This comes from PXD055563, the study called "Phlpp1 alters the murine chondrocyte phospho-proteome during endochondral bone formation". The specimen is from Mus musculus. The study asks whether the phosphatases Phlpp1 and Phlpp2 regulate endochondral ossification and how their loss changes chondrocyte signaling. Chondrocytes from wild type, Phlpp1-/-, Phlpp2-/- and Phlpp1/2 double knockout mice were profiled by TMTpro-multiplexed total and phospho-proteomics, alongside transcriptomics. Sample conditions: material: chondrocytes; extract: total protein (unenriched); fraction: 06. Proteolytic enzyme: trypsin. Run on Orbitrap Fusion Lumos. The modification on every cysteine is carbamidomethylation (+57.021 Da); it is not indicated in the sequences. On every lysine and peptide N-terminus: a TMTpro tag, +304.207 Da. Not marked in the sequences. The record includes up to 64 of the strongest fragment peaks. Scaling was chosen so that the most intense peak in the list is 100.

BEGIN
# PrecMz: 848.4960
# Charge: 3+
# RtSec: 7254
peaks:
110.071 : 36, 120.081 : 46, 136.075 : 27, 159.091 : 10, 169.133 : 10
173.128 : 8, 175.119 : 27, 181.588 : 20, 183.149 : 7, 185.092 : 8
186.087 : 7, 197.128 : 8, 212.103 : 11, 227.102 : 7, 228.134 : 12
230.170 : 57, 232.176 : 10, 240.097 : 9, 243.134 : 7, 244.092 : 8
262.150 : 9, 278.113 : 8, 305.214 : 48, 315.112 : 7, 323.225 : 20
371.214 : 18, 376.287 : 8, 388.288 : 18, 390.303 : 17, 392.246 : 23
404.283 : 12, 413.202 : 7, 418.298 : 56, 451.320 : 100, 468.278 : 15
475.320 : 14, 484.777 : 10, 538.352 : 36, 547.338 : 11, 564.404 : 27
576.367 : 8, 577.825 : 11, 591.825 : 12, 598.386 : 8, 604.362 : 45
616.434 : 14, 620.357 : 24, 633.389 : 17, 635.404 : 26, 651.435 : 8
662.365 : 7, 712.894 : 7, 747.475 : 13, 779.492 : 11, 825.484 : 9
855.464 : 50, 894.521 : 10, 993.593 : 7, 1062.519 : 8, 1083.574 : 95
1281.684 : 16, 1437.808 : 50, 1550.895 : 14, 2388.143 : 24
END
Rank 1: LEDKVEDLVDQLSK (confidence 99%)
Modifications: only the fixed ones | Calculated mass: 2542.4676 Da | Mass error: -0.5 ppm | Backbone bonds with an ion: 10 of 13 | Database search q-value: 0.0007 | Protein match: Thyroid hormone receptor interactor 11 (Trip11, B2RY51) | Species: Mus musculus
Peak annotations: 451.320: y1, 538.352: y2, 651.435: y3, 779.492: y4, 894.521: y5, 993.593: y6, 418.298: b1, 547.338: b2, 662.365: b3, 1437.808: b7, 1550.895: b8, 825.484: b9++, 390.303: a1, 305.214: intact tag